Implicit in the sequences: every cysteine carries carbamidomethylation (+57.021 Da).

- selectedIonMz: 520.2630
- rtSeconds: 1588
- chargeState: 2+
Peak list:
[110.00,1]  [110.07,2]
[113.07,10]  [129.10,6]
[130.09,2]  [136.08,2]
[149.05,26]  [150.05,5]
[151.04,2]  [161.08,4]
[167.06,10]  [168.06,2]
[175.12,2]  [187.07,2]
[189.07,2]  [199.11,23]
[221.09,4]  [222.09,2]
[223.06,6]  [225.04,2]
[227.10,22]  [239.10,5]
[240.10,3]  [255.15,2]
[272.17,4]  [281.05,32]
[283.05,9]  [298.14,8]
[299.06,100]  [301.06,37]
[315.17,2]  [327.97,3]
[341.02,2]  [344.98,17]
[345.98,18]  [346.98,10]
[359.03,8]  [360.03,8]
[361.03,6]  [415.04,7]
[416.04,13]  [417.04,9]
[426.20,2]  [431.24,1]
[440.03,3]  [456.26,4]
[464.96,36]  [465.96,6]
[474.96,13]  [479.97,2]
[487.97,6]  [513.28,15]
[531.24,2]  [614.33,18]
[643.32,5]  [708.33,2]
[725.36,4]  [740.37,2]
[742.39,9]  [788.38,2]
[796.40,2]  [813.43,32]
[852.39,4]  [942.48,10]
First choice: PEAQTGPSPR (very strong, 99%)
Monoisotopic mass: 1038.5094 Da
Error: +1.9 ppm
Backbone bonds with an ion: 8 of 9
From protein: Heat shock protein beta-9 (HSPB9, Q9BQS6)
Protein's organism: Homo sapiens
Observed mass: 1038.511 Da
Assignments:
- 175.12: y1
- 272.17: y2
- 456.26: y4
- 513.28: y5
- 614.33: y6
- 742.39: y7
- 813.43: y8
- 942.48: y9
- 227.10: b2
- 298.14: b3
- 426.20: b4
- 255.15: y2-NH3
- 725.36: y7-NH3
- 796.40: y8-NH3
- 199.11: a2

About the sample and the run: organism=Homo sapiens. Fragment ions were generated by HCD.